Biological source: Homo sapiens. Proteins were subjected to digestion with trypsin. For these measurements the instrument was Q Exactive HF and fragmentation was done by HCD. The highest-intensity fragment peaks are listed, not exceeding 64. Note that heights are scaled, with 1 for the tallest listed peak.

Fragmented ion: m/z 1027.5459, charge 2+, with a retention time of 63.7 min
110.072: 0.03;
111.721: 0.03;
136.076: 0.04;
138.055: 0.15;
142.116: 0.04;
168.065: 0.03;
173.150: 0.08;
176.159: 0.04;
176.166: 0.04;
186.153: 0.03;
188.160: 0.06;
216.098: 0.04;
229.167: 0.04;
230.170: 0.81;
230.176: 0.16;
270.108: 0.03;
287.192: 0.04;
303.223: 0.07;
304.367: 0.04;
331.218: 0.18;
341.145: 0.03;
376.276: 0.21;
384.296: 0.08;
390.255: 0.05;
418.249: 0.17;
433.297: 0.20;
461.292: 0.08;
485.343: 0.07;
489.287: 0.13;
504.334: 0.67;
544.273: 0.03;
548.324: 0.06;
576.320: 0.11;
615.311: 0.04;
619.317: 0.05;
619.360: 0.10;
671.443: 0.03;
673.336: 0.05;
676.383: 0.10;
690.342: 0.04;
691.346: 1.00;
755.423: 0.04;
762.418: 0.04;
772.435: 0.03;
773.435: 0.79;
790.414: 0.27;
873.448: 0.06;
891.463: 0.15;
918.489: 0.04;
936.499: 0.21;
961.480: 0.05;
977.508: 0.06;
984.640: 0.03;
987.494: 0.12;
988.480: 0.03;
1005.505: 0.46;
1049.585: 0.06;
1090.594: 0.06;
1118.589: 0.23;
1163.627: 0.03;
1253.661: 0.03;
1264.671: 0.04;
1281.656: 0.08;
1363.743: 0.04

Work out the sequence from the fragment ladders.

Precursor record: m/z 1027.5459 | charge 2+ | neutral mass 2053.077 Da.

y ions: C-terminus first, starting mass water plus a proton (19.018):
y1 376.276: +357.258 = K(+229.16)
y2 433.297: +57.021 = G
y3 504.334: +71.037 = A
y4 619.360: +115.026 = D
y5 676.383: +57.023 = G
y6 773.435: +97.052 = P
y7 936.499: +163.064 = Y
y8 1049.585: +113.086 = L/I
y9 1163.627: +114.042 = N
y10 1264.671: +101.044 = T
y11 1363.743: +99.072 = V
Beyond the last y ion, up to the whole peptide (MH+): 690.34 = a gap that this step does not resolve

The b ladder begins at 1.007 (a proton) and is read from the N-terminus:
b1 331.218: +330.211 = T with the terminal +229.16
b2 418.249: +87.031 = S
b3 489.287: +71.038 = A
b4 576.320: +87.033 = S
b5 691.346: +115.026 = D
b6 790.414: +99.068 = V
b7 891.463: +101.049 = T
b8 1005.505: +114.042 = N
b9 1118.589: +113.084 = L/I
b10 1281.656: +163.067 = Y

Match = [+229.1629]-TSASDVTNIYPGDAGK[+229.1629], mass (calc.) = 2053.073 Da. The mass differences alone cannot distinguish L from I.

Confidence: 99%
Ions assigned: 136.076 (immonium Y); 216.098 (internal TN); 230.170 (tag ion); 270.108 (internal PGD); 303.223 (a1); 331.218 (b1); 341.145 (internal PGDA); 376.276 (y1); 390.255 (a2); 418.249 (b2); 433.297 (y2); 461.292 (a3); 489.287 (b3); 504.334 (y3); 548.324 (a4); 576.320 (b4); 619.360 (y4); 673.336 (b5-18); 676.383 (y5); 691.346 (b5); 755.423 (y6-18); 762.418 (a6); 773.435 (y6); 790.414 (b6); 873.448 (b7-18); 891.463 (b7); 918.489 (y7-18); 936.499 (y7); 977.508 (a8); 987.494 (b8-18); 988.480 (b8-17); 1005.505 (b8); 1049.585 (y8); 1090.594 (a9); 1118.589 (b9); 1163.627 (y9); 1253.661 (a10); 1264.671 (y10); 1281.656 (b10); 1363.743 (y11)